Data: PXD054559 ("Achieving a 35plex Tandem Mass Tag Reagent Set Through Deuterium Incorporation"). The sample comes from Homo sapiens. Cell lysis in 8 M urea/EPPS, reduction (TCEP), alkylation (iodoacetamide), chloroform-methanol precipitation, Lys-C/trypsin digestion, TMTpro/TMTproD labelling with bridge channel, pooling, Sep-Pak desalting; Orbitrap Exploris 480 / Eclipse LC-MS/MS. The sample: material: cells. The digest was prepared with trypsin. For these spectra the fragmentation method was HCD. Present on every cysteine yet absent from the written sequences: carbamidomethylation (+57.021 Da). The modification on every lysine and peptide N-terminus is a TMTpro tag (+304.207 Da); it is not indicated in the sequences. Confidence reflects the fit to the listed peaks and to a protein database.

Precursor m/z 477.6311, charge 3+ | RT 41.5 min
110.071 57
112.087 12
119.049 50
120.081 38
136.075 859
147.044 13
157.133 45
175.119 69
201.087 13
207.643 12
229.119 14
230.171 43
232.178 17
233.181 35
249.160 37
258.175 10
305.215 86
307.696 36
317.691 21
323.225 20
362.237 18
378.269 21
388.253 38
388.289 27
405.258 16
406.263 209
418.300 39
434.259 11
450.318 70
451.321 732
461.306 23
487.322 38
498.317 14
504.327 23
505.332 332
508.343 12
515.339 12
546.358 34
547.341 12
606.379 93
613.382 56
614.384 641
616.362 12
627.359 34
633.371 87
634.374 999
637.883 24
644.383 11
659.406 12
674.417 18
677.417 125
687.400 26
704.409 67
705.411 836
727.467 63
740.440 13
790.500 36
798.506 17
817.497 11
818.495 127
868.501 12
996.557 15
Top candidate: LQQLEALRR
How sure: 90%
Chemical formula: C56[13C]7H112N18[15N]2O17
Monoisotopic mass: 1429.8690 Da
Share of listed intensity explained: 6%
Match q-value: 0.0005
Protein match: Aldehyde dehydrogenase family 3 member A2 (ALDH3A2, P51648)
Location: 24-32
Order not fixed by the main ion series: A6-R8
Assignments: 112.087 -> imm. R-NH3, 175.119 -> y1, 258.175 -> y4++, 305.215 -> intact tag, 418.300 -> b1, 434.259 -> y7-H2O++, 498.317 -> y4-NH3, 515.339 -> y4, 546.358 -> b2, 627.359 -> y5-NH3, 644.383 -> y5, 674.417 -> b3, 740.440 -> y6-NH3, 868.501 -> y7-NH3, 996.557 -> y8-NH3